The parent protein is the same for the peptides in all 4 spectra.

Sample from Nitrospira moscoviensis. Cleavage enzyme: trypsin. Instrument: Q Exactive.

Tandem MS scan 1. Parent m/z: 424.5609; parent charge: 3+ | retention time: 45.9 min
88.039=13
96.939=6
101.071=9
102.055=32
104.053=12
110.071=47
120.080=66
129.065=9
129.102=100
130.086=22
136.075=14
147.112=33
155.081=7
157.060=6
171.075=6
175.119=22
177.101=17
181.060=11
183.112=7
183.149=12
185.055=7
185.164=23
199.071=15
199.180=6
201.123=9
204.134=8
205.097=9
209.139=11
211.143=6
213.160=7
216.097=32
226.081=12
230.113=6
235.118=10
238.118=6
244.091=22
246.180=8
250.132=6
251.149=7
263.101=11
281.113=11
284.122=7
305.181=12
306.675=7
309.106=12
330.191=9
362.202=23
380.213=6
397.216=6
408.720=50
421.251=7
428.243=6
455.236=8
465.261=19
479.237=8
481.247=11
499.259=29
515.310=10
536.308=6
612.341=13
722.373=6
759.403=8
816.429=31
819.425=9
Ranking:
1. NEVLGFLHSQK, 0.99
Explained peaks: y1 147.112, y3 362.202, y4 499.259, y4^2 250.132, y5 612.341, y5^2 306.675, y6 759.403, y6^2 380.213, y7 816.429, y7^2 408.720, y8^2 465.261, b2 244.091, y1-18 129.102, y1-17 130.086, y4-18 481.247, b2-18 226.081, a2 216.097, int(GF-28) 177.101, int(VL-28) 185.164, int(GF) 205.097, int(VL) 213.160, int(LH) 251.149, int(GFLH) 455.236, immonium Q 101.071, immonium E 102.055, immonium H 110.071, immonium F 120.080

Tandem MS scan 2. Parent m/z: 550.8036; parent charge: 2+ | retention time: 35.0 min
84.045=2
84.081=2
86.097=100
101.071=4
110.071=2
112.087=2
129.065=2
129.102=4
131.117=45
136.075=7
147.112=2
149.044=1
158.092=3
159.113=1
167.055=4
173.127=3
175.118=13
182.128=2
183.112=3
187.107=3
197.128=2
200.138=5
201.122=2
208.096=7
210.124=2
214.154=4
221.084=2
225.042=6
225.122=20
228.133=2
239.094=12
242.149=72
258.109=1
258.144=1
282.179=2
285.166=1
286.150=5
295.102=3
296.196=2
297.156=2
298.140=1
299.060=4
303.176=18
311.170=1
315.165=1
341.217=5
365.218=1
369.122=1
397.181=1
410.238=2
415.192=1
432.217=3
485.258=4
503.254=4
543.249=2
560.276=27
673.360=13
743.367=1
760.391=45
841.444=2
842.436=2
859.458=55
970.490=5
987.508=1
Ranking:
1. LQVSLGAEQR, 0.99
Explained peaks: y1 175.118, y2 303.176, y3 432.217, y4 503.254, y5 560.276, y6 673.360, y7 760.391, y8 859.458, y9 987.508, b2 242.149, b3 341.217, y1-17 158.092, y2-18 285.166, y2-17 286.150, y3-17 415.192, y5-17 543.249, y7-17 743.367, y8-18 841.444, y8-17 842.436, y9-17 970.490, y9-18^2 485.258, b2-17 225.122, b4-18 410.238, a2 214.154, int(GA) 129.065, int(VS-28) 159.113, int(SL-28) 173.127, int(SL-18) 183.112, int(VS) 187.107, int(QV-28) 200.138, int(SL) 201.122, int(QV) 228.133, int(EQ) 258.109, int(SLG) 258.144, int(QVS-18) 297.156, int(QVS) 315.165, immonium E-18 84.045, immonium L/I 86.097, immonium Q 101.071, immonium R-17 112.087

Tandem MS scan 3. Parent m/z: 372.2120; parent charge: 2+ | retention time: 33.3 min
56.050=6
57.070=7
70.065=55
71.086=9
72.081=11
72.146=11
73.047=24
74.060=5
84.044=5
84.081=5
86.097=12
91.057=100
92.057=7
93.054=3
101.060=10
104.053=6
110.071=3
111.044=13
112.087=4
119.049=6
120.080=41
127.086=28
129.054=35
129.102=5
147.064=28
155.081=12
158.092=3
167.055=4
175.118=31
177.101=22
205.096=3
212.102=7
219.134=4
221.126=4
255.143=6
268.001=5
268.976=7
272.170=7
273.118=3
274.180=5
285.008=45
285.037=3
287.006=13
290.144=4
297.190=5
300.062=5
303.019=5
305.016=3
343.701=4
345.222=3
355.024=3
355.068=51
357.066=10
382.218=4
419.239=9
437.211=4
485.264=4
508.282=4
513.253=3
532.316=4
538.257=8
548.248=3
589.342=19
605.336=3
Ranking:
1. GPGLFPR, 0.99
Explained peaks: y1 175.118, y2 272.170, y3 419.239, y4 532.316, y5 589.342, y6^2 343.701, b2 155.081, b3 212.102, y1-17 158.092, y2-17 255.143, a2 127.086, immonium P 70.065, immonium L/I 86.097, immonium R-17 112.087, immonium F 120.080

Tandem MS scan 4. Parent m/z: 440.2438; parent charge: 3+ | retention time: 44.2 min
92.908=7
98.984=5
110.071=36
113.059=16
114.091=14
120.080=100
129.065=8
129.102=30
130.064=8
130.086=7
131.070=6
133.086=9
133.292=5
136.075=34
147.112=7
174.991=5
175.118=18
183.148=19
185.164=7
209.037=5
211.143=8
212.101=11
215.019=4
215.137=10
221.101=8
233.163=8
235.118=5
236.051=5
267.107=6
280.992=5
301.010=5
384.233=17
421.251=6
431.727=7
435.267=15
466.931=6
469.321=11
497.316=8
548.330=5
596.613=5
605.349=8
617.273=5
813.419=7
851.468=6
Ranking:
1. RLNISNDAFIR, 0.99
Explained peaks: y1 175.118, y3 435.267, b3 384.233, b4 497.316, b7 813.419, a4 469.321, immonium F 120.080

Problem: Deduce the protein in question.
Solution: Methionine--tRNA ligase (metG, A0A0K2GGT8).

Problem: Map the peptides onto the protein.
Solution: RLNISNDAFIR (86-96), NEVLGFLHSQK (190-200), GPGLFPR (508-514), LQVSLGAEQR (588-597).

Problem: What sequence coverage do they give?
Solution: 6% of the sequence (39 out of 662 residues).